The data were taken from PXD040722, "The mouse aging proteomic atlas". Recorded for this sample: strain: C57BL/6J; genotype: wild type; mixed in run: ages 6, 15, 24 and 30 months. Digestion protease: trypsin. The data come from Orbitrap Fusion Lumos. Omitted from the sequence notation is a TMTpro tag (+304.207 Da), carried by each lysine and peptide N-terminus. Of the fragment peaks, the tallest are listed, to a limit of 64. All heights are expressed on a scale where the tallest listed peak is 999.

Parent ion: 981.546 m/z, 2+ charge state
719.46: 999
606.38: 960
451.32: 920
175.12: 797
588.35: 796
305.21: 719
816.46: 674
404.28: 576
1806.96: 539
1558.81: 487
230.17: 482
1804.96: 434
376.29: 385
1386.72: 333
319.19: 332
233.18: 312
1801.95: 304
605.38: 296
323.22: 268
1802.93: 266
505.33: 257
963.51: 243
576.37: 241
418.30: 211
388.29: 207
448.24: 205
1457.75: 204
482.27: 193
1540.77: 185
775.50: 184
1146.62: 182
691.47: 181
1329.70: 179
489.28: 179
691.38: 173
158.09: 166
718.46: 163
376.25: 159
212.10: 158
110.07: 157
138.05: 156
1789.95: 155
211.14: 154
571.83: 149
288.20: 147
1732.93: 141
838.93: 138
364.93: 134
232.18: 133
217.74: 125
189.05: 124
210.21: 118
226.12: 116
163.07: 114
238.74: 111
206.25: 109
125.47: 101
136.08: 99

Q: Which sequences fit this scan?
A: VTAGPTSLDLDVSVQR
Match confidence: almost certain
Other possibilities: n/a

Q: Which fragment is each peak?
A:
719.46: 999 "unassigned"
606.38: 960 "unassigned"
451.32: 920 "unassigned"
175.12: 797 "y1+"
588.35: 796 "y5+"
305.21: 719 "tag ion"
816.46: 674 "y7+"
404.28: 576 "b1+"
1806.96: 539 "unassigned"
1558.81: 487 "y15+"
230.17: 482 "unassigned"
1804.96: 434 "unassigned"
376.29: 385 "a1+"
1386.72: 333 "y13+"
319.19: 332 "unassigned"
233.18: 312 "unassigned"
1801.95: 304 "unassigned"
605.38: 296 "unassigned"
323.22: 268 "unassigned"
1802.93: 266 "unassigned"
505.33: 257 "b2+"
963.51: 243 "unassigned"
576.37: 241 "b3+"
418.30: 211 "unassigned"
388.29: 207 "unassigned"
448.24: 205 "unassigned"
1457.75: 204 "y14+"
482.27: 193 "unassigned"
1540.77: 185 "unassigned"
775.50: 184 "unassigned"
1146.62: 182 "b9+"
691.47: 181 "unassigned"
1329.70: 179 "y12+"
489.28: 179 "y4+"
691.38: 173 "unassigned"
158.09: 166 "y1-NH3+"
718.46: 163 "unassigned"
376.25: 159 "unassigned"
212.10: 158 "unassigned"
110.07: 157 "unassigned"
138.05: 156 "unassigned"
1789.95: 155 "unassigned"
211.14: 154 "unassigned"
571.83: 149 "unassigned"
288.20: 147 "unassigned"
1732.93: 141 "unassigned"
838.93: 138 "unassigned"
364.93: 134 "unassigned"
232.18: 133 "unassigned"
217.74: 125 "unassigned"
189.05: 124 "unassigned"
210.21: 118 "unassigned"
226.12: 116 "int AGP"
163.07: 114 "unassigned"
238.74: 111 "unassigned"
206.25: 109 "unassigned"
125.47: 101 "unassigned"
136.08: 99 "unassigned"

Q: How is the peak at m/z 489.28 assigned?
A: The signal at m/z 489.28 is annotated y4+: the last 4 residues (SVQR), charge 1+.

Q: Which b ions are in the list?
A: b1, b2, b3 and b9.

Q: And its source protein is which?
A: Serine/threonine-protein kinase MRCK alpha (Cdc42bpa, Q3UU96), residues 418 to 433.